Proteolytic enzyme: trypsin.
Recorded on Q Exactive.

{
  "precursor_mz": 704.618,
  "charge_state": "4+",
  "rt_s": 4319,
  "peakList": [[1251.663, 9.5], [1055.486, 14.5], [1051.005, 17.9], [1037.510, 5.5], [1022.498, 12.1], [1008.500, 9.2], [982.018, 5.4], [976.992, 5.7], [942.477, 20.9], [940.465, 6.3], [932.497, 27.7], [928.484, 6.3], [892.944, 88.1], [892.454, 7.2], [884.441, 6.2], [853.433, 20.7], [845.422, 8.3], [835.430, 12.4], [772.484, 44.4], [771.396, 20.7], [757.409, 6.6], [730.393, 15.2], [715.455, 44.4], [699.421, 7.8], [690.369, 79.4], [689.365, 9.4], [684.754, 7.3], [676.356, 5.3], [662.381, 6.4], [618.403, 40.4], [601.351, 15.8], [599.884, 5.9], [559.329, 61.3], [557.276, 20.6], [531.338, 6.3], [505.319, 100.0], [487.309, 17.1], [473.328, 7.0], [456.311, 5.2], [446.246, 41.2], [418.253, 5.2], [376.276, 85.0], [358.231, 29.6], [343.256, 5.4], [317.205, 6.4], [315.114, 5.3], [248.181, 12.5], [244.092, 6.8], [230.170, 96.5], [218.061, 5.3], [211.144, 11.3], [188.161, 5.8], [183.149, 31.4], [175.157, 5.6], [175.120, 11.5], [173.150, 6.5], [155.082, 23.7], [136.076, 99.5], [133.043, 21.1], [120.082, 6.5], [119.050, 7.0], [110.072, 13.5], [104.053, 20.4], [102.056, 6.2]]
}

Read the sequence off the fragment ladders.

The precursor ion at m/z 704.618 carries charge 4+, so its neutral mass is 2814.443 Da.

y series from the C-terminal end, starting value H2O + H+ (19.018):
y1 376.276: +357.258 = K(+229.16)
y2 505.319: +129.043 = E
y3 618.403: +113.084 = L/I
y4 715.455: +97.052 = P
y5 772.484: +57.029 = G
Step from the last y ion to MH+: 2042.97 = residues left unassigned

We read the b series from the N-terminus, starting from a proton (1.007):
b1 317.205: +316.198 = S with the terminal +229.16
b2 446.246: +129.041 = E
b3 559.329: +113.083 = L/I
b4 690.369: +131.040 = M
b5 853.433: +163.064 = Y
b6 940.465: +87.032 = S
b7 1055.486: +115.021 = D

Joining the ladders at b 1055.486 and y 772.484: 988.49 = residues left unassigned

Partial sequence: [TMT6plex]-SELMYSD(988.49 Da)GPLEK[TMT6plex]. L is written for L/I.

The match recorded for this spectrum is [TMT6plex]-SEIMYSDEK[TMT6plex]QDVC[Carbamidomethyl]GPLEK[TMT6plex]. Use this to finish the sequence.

EK[TMT6plex]QDVC[Carbamidomethyl] weighs 988.485, for the gap of 988.49.
The whole peptide comes to 2814.439 Da, against 2814.443 measured.

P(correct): 99%
Marked peaks: [(102.056, "Imm-E"), (104.053, "Imm-M"), (133.043, "Imm-C(cam)"), (136.076, "Imm-Y"), (155.082, "internal GP"), (183.149, "internal PL-CO"), (211.144, "internal PL"), (218.061, "internal C[Carbamidomethyl]G"), (230.170, "tag ion"), (244.092, "internal QD"), (315.114, "internal C[Carbamidomethyl]GP"), (317.205, "b1"), (358.231, "y4++"), (376.276, "y1"), (418.253, "a2"), (446.246, "b2"), (487.309, "y2-H2O"), (505.319, "y2"), (531.338, "a3"), (559.329, "b3"), (601.351, "internal K[TMT6plex]QD"), (618.403, "y3"), (689.365, "internal SDEK[TMT6plex]"), (690.369, "b4"), (715.455, "y4"), (730.393, "internal DEK[TMT6plex]Q"), (771.396, "b9++"), (772.484, "y5"), (835.430, "b10++"), (853.433, "b5"), (892.944, "b11++"), (940.465, "b6"), (942.477, "b12++"), (982.018, "y13++"), (1022.498, "b13++"), (1051.005, "b14++"), (1055.486, "b7")]